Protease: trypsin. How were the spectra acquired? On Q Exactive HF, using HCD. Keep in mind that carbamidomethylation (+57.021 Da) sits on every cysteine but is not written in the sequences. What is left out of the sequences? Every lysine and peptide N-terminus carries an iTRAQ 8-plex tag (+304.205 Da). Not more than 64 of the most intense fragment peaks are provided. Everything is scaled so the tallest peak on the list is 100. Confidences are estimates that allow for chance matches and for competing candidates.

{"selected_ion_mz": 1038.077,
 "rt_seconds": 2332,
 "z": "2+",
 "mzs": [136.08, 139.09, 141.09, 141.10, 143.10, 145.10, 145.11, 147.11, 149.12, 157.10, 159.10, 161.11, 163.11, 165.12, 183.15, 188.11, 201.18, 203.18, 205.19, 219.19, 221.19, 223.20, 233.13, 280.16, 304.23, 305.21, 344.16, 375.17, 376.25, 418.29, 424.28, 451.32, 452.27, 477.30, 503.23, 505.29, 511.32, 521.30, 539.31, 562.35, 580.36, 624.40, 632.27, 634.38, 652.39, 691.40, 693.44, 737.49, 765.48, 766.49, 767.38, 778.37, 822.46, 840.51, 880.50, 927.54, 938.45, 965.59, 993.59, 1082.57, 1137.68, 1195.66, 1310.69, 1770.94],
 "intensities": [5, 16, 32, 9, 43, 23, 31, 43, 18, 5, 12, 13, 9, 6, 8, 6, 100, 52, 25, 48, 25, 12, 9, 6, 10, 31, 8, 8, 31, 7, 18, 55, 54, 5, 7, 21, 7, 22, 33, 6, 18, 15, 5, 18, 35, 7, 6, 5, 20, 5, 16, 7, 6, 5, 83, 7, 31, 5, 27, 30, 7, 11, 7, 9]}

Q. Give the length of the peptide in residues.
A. The peptide is 12 residues long.

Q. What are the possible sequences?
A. FSLIDLPYNQEK, 99%

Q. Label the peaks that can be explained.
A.
880.50	b5+
451.32	y1+
452.27	b1+
652.39	b3+
539.31	b2+
305.21	cleaved tag
1082.57	y6+
993.59	b6+
521.30	b2-H2O+
765.48	b4+
424.28	a1+
634.38	b3-H2O+
580.36	y2+
624.40	a3+
1195.66	y7+
375.17	int. PYN
503.23	int. PYNQ
511.32	a2+
691.40	y3-NH3+
1310.69	y8+
822.46	y4+
562.35	y2-H2O+
632.27	int. PYNQE
737.49	a4+
136.08	immonium Y
965.59	a6+

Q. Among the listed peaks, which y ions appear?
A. y1, y2, y4, y6, y7 and y8.

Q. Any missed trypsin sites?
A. None.

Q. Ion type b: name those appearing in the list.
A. b1, b2, b3, b4, b5 and b6.

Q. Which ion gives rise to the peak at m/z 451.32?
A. That's y1+ at m/z 451.32, in other words the last residue (K), charge 1+.